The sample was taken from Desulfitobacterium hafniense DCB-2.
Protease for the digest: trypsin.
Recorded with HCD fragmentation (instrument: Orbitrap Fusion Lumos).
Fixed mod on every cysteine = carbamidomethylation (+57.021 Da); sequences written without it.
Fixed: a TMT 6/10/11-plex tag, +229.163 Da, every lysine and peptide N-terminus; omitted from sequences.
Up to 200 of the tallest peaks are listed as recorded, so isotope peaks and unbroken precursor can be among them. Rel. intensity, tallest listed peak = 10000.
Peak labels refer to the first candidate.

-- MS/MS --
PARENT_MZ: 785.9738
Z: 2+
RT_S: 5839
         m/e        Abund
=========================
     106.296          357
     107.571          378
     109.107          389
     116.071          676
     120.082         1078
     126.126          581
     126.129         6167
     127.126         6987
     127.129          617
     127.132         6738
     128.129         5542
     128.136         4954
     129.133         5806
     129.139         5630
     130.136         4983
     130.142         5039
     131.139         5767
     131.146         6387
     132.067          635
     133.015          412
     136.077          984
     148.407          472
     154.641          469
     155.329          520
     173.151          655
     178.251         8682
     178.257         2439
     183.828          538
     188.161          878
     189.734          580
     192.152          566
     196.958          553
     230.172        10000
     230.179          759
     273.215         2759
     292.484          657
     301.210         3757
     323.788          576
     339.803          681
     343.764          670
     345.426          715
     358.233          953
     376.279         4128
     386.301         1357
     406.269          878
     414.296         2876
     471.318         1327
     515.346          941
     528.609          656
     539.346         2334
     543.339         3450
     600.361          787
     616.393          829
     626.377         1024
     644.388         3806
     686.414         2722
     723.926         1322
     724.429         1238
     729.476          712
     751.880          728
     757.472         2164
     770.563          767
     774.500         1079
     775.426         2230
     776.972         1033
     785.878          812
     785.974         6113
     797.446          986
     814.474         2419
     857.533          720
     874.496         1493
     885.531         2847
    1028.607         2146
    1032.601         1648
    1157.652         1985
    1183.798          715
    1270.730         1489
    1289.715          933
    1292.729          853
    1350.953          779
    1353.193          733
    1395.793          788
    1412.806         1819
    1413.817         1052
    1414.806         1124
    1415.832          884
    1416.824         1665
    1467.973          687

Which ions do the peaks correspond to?
376.279 [y1 +K], 539.346 [y2 +Y], 686.414 [y3 +F], 814.474 [y4 +Q], 1028.607 [y6 +TL], 1157.652 [y7 +E], 1270.730 [y8 +I], 301.210 [b1 +A], 414.296 [b2 +I], 543.339 [b3 +E], 644.388 [b4 +T], 757.472 [b5 +L], 885.531 [b6 +Q], 1032.601 [b7 +F], 797.446 [y4-NH3], 626.377 [b4-H2O], 273.215 [a1], 386.301 [a2], 515.346 [a3], 616.393 [a4], 729.476 [a5], 857.533 [a6], 776.972 [parent-H2O^2], 785.974 [parent^2], 120.082 [imm. F], 136.077 [imm. Y], 230.172 [whole tag], 126.126 [reporter ion], 126.129 [reporter ion], 127.126 [reporter ion], 127.129 [reporter ion], 127.132 [reporter ion], 128.129 [reporter ion], 128.136 [reporter ion], 129.133 [reporter ion], 129.139 [reporter ion], 130.136 [reporter ion], 130.142 [reporter ion], 131.139 [reporter ion], 131.146 [reporter ion]

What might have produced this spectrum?
#1 AIETLQFYK (firm)